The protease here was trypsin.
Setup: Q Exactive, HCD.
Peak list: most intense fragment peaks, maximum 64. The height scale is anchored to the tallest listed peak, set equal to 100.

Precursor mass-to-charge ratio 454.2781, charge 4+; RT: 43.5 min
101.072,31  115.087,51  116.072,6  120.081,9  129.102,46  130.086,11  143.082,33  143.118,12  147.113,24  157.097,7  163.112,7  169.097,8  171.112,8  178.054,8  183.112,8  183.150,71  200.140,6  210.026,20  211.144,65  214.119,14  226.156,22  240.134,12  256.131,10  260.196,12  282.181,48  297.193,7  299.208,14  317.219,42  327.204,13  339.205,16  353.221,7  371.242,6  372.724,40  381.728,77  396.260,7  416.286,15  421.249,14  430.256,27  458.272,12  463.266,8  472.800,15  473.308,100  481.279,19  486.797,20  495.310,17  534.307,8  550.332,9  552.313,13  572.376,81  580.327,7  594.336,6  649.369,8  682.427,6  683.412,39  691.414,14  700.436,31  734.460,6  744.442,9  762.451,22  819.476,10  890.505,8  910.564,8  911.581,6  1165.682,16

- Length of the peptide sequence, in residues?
  19 residues in total.

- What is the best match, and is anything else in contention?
  AAPLAPKPGTPLQVGVGLK [confident]

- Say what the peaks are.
  - y1 +K, 147.113
- y2 +L, 260.196
- y3 +G, 317.219
- y4 +V, 416.286
- y5 +G, 473.308
- y6 +V, 572.376
- y7 +Q, 700.436
- y9 +PL, 910.564
- y12 +PGT, 1165.682
- b2 +AA, 143.082
- b3 +P, 240.134
- b4 +L, 353.221
- y1-H2O, 129.102
- y1-NH3, 130.086
- y3-H2O, 299.208
- y7-NH3, 683.412
- a2, 115.087
- int. GVG, 214.119
- int. PGT, 256.131
- int. APL, 282.181
- int. APK, 297.193
- int. GVGL, 327.204
- int. PLQ, 339.205
- int. PKPGT, 481.279
- Imm-Q, 101.072

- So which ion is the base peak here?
  The peak at m/z 473.308 comes from y5, that is, the last 5 residues (GVGLK), charge 1+.